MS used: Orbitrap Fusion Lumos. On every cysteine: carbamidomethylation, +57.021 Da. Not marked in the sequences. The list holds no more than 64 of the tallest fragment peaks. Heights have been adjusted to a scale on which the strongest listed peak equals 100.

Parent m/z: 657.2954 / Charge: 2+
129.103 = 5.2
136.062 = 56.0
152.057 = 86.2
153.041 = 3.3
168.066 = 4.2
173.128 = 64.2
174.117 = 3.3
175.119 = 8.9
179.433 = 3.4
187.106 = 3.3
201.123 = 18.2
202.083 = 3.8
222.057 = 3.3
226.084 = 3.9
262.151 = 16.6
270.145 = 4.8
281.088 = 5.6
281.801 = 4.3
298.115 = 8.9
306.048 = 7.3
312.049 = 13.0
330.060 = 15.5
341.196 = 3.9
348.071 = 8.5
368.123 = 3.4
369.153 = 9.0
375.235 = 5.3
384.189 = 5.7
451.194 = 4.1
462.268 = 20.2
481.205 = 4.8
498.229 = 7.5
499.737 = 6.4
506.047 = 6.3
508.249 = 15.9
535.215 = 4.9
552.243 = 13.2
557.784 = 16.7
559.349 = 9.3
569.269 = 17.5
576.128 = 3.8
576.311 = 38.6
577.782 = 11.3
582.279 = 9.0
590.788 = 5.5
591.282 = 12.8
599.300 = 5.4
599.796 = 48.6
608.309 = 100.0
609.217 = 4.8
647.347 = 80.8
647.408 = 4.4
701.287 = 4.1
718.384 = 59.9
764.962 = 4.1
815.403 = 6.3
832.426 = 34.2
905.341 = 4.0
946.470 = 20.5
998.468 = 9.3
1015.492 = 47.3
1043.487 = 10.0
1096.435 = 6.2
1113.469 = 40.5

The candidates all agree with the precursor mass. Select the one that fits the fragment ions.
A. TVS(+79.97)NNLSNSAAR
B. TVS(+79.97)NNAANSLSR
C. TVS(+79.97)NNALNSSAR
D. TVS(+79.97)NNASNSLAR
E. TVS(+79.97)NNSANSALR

B
Counting the matched b and y ions gives 7 for A, 12 for B, 8 for C, 8 for D and 7 for E.

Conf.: very high, 99%
Peak annotations:
mz,ion
173.128,a2
175.119,y1
201.123,b2
202.083,internal NS
262.151,y2
270.145,b3-98
368.123,b3
375.235,y3
384.189,b4-98
462.268,y4
498.229,b5-98
508.249,y10-98(2+)
557.784,y11-98(2+)
569.269,b6-98
576.311,y5
608.309,precursor-98(2+)
647.347,y6
718.384,y7
815.403,y8-17
832.426,y8
946.470,y9
1015.492,y10-98
1096.435,y10-17
1113.469,y10